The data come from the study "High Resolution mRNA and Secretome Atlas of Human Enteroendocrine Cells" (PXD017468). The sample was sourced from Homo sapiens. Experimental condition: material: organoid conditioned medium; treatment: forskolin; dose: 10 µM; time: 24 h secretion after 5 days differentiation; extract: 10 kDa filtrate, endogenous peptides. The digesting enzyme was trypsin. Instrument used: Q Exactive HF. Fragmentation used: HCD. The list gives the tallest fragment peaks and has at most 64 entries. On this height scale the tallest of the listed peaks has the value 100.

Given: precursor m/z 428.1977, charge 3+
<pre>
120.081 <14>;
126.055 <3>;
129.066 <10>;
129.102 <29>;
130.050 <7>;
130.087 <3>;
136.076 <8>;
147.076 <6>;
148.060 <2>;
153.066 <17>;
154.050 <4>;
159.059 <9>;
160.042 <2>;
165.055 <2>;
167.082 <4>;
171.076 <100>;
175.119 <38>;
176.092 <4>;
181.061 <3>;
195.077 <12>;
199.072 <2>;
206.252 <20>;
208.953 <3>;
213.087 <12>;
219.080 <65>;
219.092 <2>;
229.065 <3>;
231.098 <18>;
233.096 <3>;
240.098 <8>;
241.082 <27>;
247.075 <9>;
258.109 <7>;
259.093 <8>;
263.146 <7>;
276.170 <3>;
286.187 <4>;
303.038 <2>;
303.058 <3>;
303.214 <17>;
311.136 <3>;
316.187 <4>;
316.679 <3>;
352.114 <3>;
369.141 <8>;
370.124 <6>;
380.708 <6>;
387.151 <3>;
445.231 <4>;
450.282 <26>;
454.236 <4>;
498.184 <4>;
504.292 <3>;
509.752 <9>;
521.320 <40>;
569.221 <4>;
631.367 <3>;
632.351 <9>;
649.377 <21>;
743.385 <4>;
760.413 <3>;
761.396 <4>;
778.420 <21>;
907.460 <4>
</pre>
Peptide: DMEEEQAFKR (prob. 99%)
PTMs: none
Monoisotopic mass: 1281.5660 Da
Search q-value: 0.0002
Species: Homo sapiens
Residues the ladder does not order: D1-M2
Ion assignments: 120.08 = F immonium, 175.12 = y1, 219.08 = a2, 229.07 = b2-H2O, 231.10 = internal-EE-CO, 240.10 = internal-EQ-H2O, 241.08 = internal-EE-H2O, 247.08 = b2, 258.11 = internal-EQ, 259.09 = internal-EE, 276.17 = internal-FK, 286.19 = y2-NH3, 303.21 = y2, 316.68 = y5-NH3^2, 369.14 = internal-EEQ-H2O, 380.71 = y6-H2O^2, 387.15 = internal-EEQ, 445.23 = y7-H2O^2, 450.28 = y3, 454.24 = y7^2, 504.29 = y4-NH3, 509.75 = y8-H2O^2, 521.32 = y4, 632.35 = y5-NH3, 649.38 = y5, 760.41 = y6-H2O, 761.40 = y6-NH3, 778.42 = y6, 907.46 = y7